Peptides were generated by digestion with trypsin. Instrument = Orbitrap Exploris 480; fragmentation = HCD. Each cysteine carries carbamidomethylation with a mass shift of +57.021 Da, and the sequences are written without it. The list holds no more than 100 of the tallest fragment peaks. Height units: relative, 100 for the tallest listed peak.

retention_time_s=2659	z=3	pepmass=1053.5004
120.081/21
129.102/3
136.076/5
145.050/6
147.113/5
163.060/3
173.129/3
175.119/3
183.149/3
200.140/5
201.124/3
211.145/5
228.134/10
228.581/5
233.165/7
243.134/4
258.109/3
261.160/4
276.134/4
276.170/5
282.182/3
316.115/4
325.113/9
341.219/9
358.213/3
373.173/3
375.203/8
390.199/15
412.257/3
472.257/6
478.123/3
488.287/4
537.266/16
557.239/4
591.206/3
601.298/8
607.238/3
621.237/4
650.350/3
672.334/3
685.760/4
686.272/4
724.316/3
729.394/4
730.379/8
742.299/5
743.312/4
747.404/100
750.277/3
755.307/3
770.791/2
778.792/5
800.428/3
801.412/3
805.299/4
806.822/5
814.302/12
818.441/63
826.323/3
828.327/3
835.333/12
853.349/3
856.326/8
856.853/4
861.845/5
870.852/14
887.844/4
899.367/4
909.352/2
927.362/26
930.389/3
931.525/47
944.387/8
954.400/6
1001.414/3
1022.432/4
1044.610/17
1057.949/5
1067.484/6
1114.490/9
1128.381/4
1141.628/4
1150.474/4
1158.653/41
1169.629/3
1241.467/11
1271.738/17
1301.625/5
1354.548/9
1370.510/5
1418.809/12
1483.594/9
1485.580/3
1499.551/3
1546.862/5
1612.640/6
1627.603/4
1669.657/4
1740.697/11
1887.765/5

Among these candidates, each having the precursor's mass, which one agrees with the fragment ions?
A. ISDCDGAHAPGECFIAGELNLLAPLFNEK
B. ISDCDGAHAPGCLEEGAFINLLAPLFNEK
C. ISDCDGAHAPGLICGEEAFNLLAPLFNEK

B, that is, ISDCDGAHAPGCLEEGAFINLLAPLFNEK. How many b and y ions does each candidate match? 21 for A, 31 for B and 15 for C.

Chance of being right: 99%
What each peak is: 147.113 = y1, 390.199 = y3, 537.266 = y4, 650.350 = y5, 747.404 = y6, 818.441 = y7, 931.525 = y8, 1044.610 = y9, 1158.653 = y10, 1271.738 = y11, 1418.809 = y12, 1546.862 = y14, 201.124 = b2, 591.206 = b5, 856.326 = b8, 927.362 = b9, 1241.467 = b12, 621.237 = b12^2, 1354.548 = b13, 1483.594 = b14, 742.299 = b14^2, 1612.640 = b15, 806.822 = b15^2, 1669.657 = b16, 835.333 = b16^2, 1740.697 = b17, 870.852 = b17^2, 1887.765 = b18, 944.387 = b18^2, 1057.949 = b20^2, 1114.490 = b21^2, 129.102 = y1-H2O, 373.173 = y3-NH3, 729.394 = y6-H2O, 730.379 = y6-NH3, 800.428 = y7-H2O, 801.412 = y7-NH3, 1141.628 = y10-NH3, 909.352 = b9-H2O, 826.323 = b16-H2O^2, 861.845 = b17-H2O^2, 173.129 = a2, 828.327 = a8, 899.367 = a9, 183.149 = internal PL-CO, 200.140 = internal IN-CO, 211.145 = internal PL, 228.134 = internal IN, 233.165 = internal FI-CO, 243.134 = internal LE, 258.109 = internal EGA, 261.160 = internal FI, 276.134 = internal GAF, 282.182 = internal LAP, 316.115 = internal EEG, 341.219 = internal INL, 358.213 = internal PLF, 375.203 = internal FIN, 412.257 = internal NLLA, 472.257 = internal PLFN, 478.123 = internal SDCD, 488.287 = internal FINL, 557.239 = internal PGCLE, 601.298 = internal PLFNE, 120.081 = immonium F